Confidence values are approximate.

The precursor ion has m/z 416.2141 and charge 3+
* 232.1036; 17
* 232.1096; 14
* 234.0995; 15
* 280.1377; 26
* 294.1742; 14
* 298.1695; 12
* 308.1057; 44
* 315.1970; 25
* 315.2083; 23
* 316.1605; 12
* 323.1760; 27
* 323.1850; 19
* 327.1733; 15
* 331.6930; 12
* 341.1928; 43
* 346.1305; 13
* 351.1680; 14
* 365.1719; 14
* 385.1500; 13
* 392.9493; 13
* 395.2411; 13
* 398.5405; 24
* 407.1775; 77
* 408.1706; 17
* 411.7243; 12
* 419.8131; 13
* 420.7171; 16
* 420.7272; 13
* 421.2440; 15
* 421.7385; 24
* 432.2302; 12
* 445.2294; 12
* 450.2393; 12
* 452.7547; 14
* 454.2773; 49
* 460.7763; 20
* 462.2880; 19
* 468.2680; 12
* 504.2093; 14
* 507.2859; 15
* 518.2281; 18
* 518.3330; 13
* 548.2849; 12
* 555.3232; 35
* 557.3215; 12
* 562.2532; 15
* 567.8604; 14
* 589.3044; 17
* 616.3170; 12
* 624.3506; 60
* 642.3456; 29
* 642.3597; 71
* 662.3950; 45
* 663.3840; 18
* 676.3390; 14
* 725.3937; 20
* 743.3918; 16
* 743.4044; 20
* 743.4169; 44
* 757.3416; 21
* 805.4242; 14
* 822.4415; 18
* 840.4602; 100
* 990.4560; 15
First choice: FC(+57.02)VPTSTLGHK [near certain, 99%]
Calculated monoisotopic mass: 1245.6176 Da; Error: +2.3 ppm; Backbone bonds with an ion: 7 of 10; Taxon: Candidatus Lokiarchaeum; Measured neutral mass: 1245.620 Da
Identified fragments: y3 = 341.1928 | y4 = 454.2773 | y5 = 555.3232 | y6 = 642.3597 | y7 = 743.4044 | y8 = 840.4602 | y8^2+ = 420.7272 | b2 = 308.1057 | b3 = 407.1775 | y3-H2O = 323.1850 | y6-H2O = 624.3506 | y7-H2O = 725.3937 | y8-H2O = 822.4415 | y8-H2O^2+ = 411.7243

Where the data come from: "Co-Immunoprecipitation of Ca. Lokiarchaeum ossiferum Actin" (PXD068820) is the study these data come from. The specimen is from Candidatus Lokiarchaeum ossiferum. The sample: material: formaldehyde-crosslinked cell lysate; treatment: anti-Lokiactin antibody pull-down; extract: immunoprecipitation, on-bead digest. The protein sample was treated with trypsin for digestion. The measurements were made on timsTOF HT.